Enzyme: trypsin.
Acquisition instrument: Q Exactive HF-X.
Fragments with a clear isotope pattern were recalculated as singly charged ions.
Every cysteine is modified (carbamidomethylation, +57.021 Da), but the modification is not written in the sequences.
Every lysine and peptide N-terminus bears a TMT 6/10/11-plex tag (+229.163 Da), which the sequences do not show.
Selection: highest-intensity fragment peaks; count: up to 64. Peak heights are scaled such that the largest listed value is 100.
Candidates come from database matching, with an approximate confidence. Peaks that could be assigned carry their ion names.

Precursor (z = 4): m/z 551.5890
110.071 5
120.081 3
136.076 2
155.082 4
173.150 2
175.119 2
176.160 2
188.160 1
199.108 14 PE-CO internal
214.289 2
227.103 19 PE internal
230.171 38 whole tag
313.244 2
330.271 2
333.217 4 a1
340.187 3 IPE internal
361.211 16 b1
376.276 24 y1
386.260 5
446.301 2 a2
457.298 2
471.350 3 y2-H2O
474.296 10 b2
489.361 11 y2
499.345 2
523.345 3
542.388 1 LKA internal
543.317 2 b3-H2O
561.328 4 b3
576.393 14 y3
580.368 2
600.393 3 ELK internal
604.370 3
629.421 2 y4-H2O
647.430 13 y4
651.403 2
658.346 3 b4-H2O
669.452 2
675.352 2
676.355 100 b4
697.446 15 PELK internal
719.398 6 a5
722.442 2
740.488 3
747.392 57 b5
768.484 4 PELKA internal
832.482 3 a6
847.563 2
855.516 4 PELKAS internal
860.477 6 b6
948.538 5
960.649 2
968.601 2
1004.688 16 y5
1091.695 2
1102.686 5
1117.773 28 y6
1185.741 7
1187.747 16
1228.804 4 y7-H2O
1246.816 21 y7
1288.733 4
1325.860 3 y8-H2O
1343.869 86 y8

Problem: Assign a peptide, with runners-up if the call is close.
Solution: MISDAIPELKASIK
How sure: 0.99

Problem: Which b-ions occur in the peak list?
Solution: b1, b2, b3, b4, b5 and b6.

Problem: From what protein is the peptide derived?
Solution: Malate dehydrogenase, mitochondrial (MDH2, P40926), residues 315 to 328.